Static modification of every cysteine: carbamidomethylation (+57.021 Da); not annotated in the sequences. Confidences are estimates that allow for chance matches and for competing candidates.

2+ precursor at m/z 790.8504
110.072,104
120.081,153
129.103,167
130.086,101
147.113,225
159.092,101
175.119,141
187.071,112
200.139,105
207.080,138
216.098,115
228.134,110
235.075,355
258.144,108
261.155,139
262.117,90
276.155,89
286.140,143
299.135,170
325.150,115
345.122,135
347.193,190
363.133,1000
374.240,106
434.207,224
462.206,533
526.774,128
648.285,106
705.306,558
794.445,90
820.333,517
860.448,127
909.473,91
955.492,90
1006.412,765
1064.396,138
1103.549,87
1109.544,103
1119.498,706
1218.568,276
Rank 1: M[Oxidation]SQVLWDGGEDAEK
ID confidence: 99%
PTMs: oxidation on M1
Elemental formula: C66H101N17O26S
Monoisotopic mass: 1579.6824 Da
Error: +2.4 ppm
Share of listed intensity explained: 71%
Organism: Caenorhabditis elegans
Order taken from the database: M1-S2, G9-D11
Fragment assignments: y1-H2O+ at 129.103, y1-NH3+ at 130.086, y1+ at 147.113, imm. W at 159.092, GE internal at 187.071, QV-CO internal at 200.139, a2+ at 207.080, SQ internal at 216.098, QV internal at 228.134, b2+ at 235.075, y2-H2O+ at 258.144, y2+ at 276.155, b3-CH4SO+ at 299.135, b3-H2O+ at 345.122, y3+ at 347.193, b3+ at 363.133, a4+ at 434.207, b4+ at 462.206, y6+ at 648.285, y7+ at 705.306, y8+ at 820.333, y9+ at 1006.412, y11+ at 1218.568

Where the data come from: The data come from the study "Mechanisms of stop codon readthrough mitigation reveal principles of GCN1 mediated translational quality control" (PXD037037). Species in the dataset: Caenorhabditis elegans and Homo sapiens. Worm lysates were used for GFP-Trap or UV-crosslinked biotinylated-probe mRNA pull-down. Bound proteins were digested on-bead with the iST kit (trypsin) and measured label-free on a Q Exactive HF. Proteolysis was carried out with trypsin. Spectra were recorded on Q Exactive HF using HCD fragmentation.